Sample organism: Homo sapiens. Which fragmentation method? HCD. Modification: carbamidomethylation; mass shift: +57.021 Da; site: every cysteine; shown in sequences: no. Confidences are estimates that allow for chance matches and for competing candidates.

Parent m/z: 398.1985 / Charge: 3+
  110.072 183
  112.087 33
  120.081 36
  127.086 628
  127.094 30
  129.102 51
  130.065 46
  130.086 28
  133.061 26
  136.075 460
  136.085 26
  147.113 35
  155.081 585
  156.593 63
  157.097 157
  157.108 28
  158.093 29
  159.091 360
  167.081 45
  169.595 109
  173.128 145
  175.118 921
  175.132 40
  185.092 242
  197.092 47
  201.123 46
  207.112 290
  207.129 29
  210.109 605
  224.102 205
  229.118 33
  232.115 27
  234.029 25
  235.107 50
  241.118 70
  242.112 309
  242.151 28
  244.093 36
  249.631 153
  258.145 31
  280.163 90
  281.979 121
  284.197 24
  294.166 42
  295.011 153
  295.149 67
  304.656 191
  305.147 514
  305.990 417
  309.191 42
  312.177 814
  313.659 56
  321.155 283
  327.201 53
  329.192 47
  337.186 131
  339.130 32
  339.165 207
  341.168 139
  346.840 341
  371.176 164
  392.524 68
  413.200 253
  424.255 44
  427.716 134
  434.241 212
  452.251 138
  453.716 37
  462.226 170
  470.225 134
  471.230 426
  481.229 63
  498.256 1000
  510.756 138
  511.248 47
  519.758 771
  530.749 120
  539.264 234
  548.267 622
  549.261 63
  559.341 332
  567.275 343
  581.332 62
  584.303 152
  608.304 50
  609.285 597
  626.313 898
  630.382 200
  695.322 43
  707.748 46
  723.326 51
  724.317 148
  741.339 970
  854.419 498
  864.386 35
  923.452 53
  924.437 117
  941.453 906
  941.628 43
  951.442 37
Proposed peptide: PGPSLDQWHR
Estimated confidence: 0.99
PTMs: none
Formula: C53H77N17O15
Calculated mass: 1191.5785 Da
Precursor error: -4.0 ppm
Source protein: ADP-ribosylation factor-like protein 6-interacting protein 4 (ARL6IP4, Q66PJ3)
Residues: 138-147
Order taken from the database: none
Peak identities:
Imm-H 110.072
Imm-R-NH3 112.087
a2 127.086
b2 155.081
y2++ 156.593
internal PS-CO 157.097
y1-H2O 157.108
y1-NH3 158.093
Imm-W 159.091
internal PS-H2O 167.081
internal SL-CO 173.128
y1 175.118
internal PS 185.092
internal SL 201.123
internal GPS-H2O 224.102
internal LD 229.118
y3-NH3++ 241.118
internal GPS 242.112
internal DQ 244.093
y3++ 249.631
y2-H2O 294.166
y2-NH3 295.149
y4-NH3++ 305.147
y2 312.177
y4++ 313.659
b4-H2O 321.155
b4 339.165
y8+++ 346.840
y5++ 371.176
parent-NH3+++ 392.524
internal PSLD 413.200
a5 424.255
y6++ 427.716
b5-H2O 434.241
b5 452.251
y7-H2O++ 462.226
y7++ 471.230
y3-NH3 481.229
y3 498.256
y8-H2O++ 510.756
y8-NH3++ 511.248
y8++ 519.758
y9-H2O++ 539.264
y9++ 548.267
b6-H2O 549.261
b6 567.275
y4-H2O 608.304
y4-NH3 609.285
y4 626.313
y5-H2O 723.326
y5-NH3 724.317
y5 741.339
y6 854.419
b8-NH3 864.386
y7-H2O 923.452
y7-NH3 924.437
y7 941.453